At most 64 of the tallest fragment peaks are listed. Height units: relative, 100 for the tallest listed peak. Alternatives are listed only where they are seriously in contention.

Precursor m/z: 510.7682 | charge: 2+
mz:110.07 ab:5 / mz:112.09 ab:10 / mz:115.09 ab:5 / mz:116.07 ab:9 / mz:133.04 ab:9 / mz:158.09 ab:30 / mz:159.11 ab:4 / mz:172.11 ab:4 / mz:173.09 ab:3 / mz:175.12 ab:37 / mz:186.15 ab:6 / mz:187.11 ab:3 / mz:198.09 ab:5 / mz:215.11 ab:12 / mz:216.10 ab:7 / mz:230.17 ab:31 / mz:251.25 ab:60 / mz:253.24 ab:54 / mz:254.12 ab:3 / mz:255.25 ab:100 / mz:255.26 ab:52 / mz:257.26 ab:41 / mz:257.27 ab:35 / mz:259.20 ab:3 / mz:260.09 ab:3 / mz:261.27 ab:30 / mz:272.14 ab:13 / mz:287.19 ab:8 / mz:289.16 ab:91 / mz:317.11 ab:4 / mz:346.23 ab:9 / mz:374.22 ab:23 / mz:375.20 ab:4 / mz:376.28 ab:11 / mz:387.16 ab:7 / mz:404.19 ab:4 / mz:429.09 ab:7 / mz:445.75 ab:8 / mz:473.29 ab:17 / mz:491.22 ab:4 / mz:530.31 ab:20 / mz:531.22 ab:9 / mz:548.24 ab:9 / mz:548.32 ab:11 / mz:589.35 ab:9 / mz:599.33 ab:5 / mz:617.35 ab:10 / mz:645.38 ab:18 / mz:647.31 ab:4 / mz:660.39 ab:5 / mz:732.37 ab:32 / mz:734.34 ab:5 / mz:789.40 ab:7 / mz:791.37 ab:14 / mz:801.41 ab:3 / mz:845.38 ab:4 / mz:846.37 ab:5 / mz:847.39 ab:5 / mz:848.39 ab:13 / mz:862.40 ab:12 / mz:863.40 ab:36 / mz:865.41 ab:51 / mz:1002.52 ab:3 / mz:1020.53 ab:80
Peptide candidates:
* [TMT6plex]-GSVGSDGGR, probability 99%
Modifications: a TMT 6/10/11-plex tag on the N-terminus
Error: +1.9 ppm
Intensity explained: 44%
Bonds covered: 8 of 8
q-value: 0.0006
Protein's organism: Cyprinodon variegatus
Precursor neutral mass: 1019.522 Da
Residues whose order the peaks leave open: none
Identified fragments: 289.16 y3, 1020.53 precursor, 175.12 y1, 732.37 b6, 230.17 tag ion, 158.09 y1-17, 374.22 b2, 530.31 b4, 473.29 b3, 272.14 y3-17, 215.11 y2-17, 617.35 b5, 112.09 immonium R-17, 548.24 y6, 346.23 a2, 589.35 a5, 531.22 y6-17, 287.19 b1, 789.40 b7, 387.16 y4-17, 599.33 b5-18, 734.34 y8, 404.19 y4, 491.22 y5, 647.31 y7, 317.11 GSDG internal, 259.20 a1, 260.09 GSD internal

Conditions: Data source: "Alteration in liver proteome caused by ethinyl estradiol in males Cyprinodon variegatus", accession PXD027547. This sample is of Cyprinodon variegatus origin. Recorded for this sample: run type: fraction series; material: liver; sex: male; TMT mix: 5 ethinyl estradiol 100 ng/L pools and 5 solvent control (DMSO) pools; time: 7 days exposure. The proteins were cleaved with trypsin. The experiment used LTQ Orbitrap Elite as its mass spectrometer.